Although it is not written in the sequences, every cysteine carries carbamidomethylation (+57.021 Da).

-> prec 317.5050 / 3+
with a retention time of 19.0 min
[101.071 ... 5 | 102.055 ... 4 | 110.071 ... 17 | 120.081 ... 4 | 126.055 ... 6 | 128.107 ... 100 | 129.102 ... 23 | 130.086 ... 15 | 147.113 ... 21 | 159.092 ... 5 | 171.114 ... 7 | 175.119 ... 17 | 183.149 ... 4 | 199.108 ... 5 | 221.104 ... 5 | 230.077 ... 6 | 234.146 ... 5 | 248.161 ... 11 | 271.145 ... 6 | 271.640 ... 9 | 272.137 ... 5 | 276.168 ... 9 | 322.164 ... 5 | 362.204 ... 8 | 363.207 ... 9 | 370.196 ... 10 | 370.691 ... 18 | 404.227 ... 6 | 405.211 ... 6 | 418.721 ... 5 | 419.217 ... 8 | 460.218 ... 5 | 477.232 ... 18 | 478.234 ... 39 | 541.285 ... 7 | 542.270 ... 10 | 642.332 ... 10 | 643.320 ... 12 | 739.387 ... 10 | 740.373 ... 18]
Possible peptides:
- IPPTHQ[Deamidated]TR (0.85)
- none of these (0.15)
Calculated monoisotopic mass: 949.4981 Da; Precursor error: -5.2 ppm; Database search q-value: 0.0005; Taxon: Bombyx mori; Observed mass: 949.493 Da; Residues the ladder does not order: none
Interpreted peaks:
[101.071 ... 5 [?] | 102.055 ... 4 [?] | 110.071 ... 17 [Imm-H] | 120.081 ... 4 [?] | 126.055 ... 6 [?] | 128.107 ... 100 [?] | 129.102 ... 23 [?] | 130.086 ... 15 [?] | 147.113 ... 21 [?] | 159.092 ... 5 [?] | 171.114 ... 7 [?] | 175.119 ... 17 [y1] | 183.149 ... 4 [a2] | 199.108 ... 5 [?] | 221.104 ... 5 [?] | 230.077 ... 6 [?] | 234.146 ... 5 [?] | 248.161 ... 11 [?] | 271.145 ... 6 [?] | 271.640 ... 9 [y4++] | 272.137 ... 5 [?] | 276.168 ... 9 [y2] | 322.164 ... 5 [y5++] | 362.204 ... 8 [?] | 363.207 ... 9 [?] | 370.196 ... 10 [?] | 370.691 ... 18 [y6++] | 404.227 ... 6 [?] | 405.211 ... 6 [y3] | 418.721 ... 5 [?] | 419.217 ... 8 [y7++] | 460.218 ... 5 [?] | 477.232 ... 18 [?] | 478.234 ... 39 [?] | 541.285 ... 7 [?] | 542.270 ... 10 [y4] | 642.332 ... 10 [?] | 643.320 ... 12 [y5] | 739.387 ... 10 [?] | 740.373 ... 18 [y6]]

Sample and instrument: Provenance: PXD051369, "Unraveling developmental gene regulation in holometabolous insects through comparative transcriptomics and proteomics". organism=Bombyx mori. Conditions of this sample: material: whole animal; time: egg, freshly laid (white); stage: egg. Peptides were generated by digestion with trypsin. The spectra come from Orbitrap Exploris 480, and fragmentation was by HCD.